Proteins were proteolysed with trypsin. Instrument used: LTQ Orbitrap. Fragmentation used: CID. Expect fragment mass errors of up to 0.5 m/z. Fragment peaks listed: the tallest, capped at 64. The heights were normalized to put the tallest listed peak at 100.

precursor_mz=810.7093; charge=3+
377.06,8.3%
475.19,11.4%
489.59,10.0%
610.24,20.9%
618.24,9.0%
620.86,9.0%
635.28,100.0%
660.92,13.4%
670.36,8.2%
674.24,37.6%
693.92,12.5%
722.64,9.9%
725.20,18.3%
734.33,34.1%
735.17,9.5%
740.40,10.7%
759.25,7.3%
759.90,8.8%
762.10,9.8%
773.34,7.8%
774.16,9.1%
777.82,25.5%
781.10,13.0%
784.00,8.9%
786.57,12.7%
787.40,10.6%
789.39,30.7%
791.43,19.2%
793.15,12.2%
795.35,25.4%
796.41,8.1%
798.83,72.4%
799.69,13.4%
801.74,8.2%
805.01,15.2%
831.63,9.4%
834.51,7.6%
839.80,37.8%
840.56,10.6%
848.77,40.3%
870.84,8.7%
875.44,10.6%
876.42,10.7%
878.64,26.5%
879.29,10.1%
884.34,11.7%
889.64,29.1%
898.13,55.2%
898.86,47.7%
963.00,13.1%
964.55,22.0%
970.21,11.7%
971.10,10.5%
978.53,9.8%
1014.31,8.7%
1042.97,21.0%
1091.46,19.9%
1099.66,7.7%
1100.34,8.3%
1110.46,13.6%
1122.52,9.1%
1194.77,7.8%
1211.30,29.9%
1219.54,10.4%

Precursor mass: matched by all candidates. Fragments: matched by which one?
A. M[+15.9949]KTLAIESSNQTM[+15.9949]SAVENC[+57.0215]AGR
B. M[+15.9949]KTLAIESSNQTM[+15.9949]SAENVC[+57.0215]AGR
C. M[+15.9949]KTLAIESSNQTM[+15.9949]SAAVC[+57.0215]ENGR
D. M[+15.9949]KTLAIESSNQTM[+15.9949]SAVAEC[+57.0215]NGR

Answer: C, M[+15.9949]KTLAIESSNQTM[+15.9949]SAAVC[+57.0215]ENGR. Matches among the b and y ions: 18 for A, 18 for B, 24 for C and 21 for D.

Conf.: near certain
Identified fragments: 377.06 b3, 475.19 y4, 610.24 b11^2, 635.28 y5, 660.92 b12^2, 670.36 y12^2, 674.24 b6, 734.33 y6 or b13^2, 777.82 b14^2, 839.80 b16-H2O^2, 848.77 b16^2, 876.42 y8, 878.64 y16^2, 898.13 b17^2, 978.53 b18^2, 1042.97 b19^2, 1091.46 b10, 1100.34 b20^2, 1110.46 y10, 1211.30 y11, 1219.54 b11